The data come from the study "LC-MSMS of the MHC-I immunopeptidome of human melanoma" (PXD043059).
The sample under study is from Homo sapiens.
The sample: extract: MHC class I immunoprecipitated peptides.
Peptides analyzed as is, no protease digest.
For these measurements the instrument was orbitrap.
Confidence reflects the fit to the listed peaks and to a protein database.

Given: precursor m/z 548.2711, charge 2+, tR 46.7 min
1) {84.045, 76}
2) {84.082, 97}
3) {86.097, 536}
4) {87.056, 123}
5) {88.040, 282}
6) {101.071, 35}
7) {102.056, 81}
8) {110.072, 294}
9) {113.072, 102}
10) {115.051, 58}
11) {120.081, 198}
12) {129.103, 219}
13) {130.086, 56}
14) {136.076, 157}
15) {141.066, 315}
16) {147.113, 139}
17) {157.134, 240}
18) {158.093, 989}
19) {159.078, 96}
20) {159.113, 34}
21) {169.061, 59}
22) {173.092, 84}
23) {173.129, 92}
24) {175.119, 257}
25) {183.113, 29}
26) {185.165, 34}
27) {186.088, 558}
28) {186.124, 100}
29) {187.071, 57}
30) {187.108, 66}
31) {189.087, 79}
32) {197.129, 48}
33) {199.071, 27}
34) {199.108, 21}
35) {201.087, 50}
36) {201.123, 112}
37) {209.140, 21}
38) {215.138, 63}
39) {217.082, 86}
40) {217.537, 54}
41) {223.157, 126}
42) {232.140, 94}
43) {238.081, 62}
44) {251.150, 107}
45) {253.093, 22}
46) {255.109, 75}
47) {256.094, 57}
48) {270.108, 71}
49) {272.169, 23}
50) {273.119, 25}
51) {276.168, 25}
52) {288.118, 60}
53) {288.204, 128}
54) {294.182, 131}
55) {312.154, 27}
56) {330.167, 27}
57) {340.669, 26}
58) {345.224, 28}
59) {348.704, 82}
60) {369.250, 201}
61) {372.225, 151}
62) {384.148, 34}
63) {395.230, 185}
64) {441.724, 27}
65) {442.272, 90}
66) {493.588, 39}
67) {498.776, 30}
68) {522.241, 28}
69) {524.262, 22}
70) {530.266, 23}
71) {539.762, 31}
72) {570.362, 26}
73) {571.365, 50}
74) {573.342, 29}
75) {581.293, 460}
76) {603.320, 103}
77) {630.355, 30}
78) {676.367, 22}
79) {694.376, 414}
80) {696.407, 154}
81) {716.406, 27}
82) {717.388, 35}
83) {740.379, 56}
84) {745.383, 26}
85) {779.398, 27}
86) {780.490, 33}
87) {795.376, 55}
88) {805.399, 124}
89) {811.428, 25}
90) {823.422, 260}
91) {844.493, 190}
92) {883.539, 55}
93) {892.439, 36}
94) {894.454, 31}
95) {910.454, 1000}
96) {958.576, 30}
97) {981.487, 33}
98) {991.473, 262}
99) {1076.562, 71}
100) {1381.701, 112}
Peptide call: NASELGETFK
Confidence: 0.99
Close rivals: -
Mods: none
Calculated monoisotopic mass: 1094.5244 Da
Precursor error: +3.0 ppm
Species: Homo sapiens
Annotated peaks:
| m/z | ion |
|---|---|
| 147.113 | y1 |
| 294.182 | y2 |
| 395.230 | y3 |
| 581.293 | y5 |
| 694.376 | y6 |
| 823.422 | y7 |
| 910.454 | y8 |
| 981.487 | y9 |
| 186.088 | b2 |
| 273.119 | b3 |
| 129.103 | y1-H2O |
| 130.086 | y1-NH3 |
| 276.168 | y2-H2O |
| 676.367 | y6-H2O |
| 805.399 | y7-H2O |
| 892.439 | y8-H2O |
| 169.061 | b2-NH3 |
| 255.109 | b3-H2O |
| 256.094 | b3-NH3 |
| 384.148 | b4-H2O |
| 87.056 | a1 |
| 158.093 | a2 |
| 539.762 | precursor-NH3^2 |
| 141.066 | internal AS-H2O |
| 159.078 | internal AS |
| 187.071 | internal GE |
| 189.087 | internal SE-CO |
| 199.071 | internal SE-H2O |
| 217.082 | internal SE |
| 270.108 | internal ASE-H2O |
| 288.118 | internal ASE |
| 312.154 | internal SEL-H2O |
| 330.167 | internal SEL |
| 84.045 | E-H2O immonium |
| 84.082 | K-NH3 immonium |
| 86.097 | L/I immonium |
| 102.056 | E immonium |
| 120.081 | F immonium |